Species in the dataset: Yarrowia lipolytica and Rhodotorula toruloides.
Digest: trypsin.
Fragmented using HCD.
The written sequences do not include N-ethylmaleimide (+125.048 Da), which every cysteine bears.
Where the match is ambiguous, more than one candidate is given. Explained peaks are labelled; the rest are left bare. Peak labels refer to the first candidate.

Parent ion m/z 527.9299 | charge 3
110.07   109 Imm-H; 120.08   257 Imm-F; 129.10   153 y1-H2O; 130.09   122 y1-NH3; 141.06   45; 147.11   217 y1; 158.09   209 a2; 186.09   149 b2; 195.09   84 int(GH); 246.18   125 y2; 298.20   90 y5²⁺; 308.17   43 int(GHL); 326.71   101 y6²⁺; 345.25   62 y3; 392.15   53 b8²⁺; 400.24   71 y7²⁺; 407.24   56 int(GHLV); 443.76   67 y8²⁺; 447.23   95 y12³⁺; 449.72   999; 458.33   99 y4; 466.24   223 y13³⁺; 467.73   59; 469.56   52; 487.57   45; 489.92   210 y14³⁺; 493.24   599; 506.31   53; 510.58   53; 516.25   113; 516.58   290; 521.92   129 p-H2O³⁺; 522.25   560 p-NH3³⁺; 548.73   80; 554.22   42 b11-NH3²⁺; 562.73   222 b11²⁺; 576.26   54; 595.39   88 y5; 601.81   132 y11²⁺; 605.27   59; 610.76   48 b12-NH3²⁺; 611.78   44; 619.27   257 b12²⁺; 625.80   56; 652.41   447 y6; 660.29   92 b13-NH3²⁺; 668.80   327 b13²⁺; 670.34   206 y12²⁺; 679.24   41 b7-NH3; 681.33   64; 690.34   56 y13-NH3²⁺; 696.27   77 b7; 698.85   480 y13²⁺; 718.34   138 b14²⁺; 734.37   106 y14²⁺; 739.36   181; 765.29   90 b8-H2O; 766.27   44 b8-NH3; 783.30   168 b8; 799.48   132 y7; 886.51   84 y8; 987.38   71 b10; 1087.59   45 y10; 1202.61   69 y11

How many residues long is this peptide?
Length: 15 residues.

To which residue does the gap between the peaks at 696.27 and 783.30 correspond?
Delta = 87.03; match: serine (S) (residue mass 87.03).

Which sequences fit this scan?
NAGHDSNSFGHLVVK, very strong, 99%